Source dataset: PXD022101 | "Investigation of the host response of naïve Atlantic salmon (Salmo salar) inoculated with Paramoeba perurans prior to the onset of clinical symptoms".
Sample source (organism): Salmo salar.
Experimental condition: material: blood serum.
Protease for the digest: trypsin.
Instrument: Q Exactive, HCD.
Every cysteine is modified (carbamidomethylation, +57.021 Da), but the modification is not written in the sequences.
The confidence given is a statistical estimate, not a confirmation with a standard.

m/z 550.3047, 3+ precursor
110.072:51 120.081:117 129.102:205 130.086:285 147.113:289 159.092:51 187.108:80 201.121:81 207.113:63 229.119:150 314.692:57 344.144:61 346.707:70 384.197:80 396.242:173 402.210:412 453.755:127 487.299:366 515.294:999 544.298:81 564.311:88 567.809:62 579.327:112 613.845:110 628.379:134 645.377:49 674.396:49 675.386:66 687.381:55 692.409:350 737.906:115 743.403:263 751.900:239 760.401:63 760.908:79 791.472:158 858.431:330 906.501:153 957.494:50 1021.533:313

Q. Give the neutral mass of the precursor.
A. It is 1647.892 Da, since (m/z − 1.00728) × 3 gives that value.

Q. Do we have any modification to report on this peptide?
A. No, none to report.

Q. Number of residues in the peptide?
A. 14 residues.

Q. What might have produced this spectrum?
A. RSASILDDVLRFEK (prob. 99%)

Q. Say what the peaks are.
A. 147.11 (y1+), 579.33 (y4+), 692.41 (y5+), 346.71 (y5++), 791.47 (y6+), 396.24 (y6++), 906.50 (y7+), 453.76 (y7++), 1021.53 (y8+), 567.81 (y9++), 402.21 (b4+), 515.29 (b5+), 628.38 (b6+), 314.69 (b6++), 743.40 (b7+), 858.43 (b8+), 957.49 (b9+), 613.85 (b11++), 687.38 (b12++), 751.90 (b13++), 129.10 (y1-H2O+), 130.09 (y1-NH3+), 674.40 (y5-H2O+), 675.39 (y5-NH3+), 737.91 (y13-H2O++), 384.20 (b4-H2O+), 487.30 (a5+), 544.30 (prec-H2O+++), 201.12 (int(SI)), 229.12 (int(LD)), 344.14 (int(LDD)), 120.08 (imm. F)

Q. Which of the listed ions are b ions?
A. b4, b5, b6, b7, b8, b9, b11, b12 and b13.

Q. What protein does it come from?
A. Fibrinogen gamma chain (fgg, A0A1S3RF10), residues 104 to 117.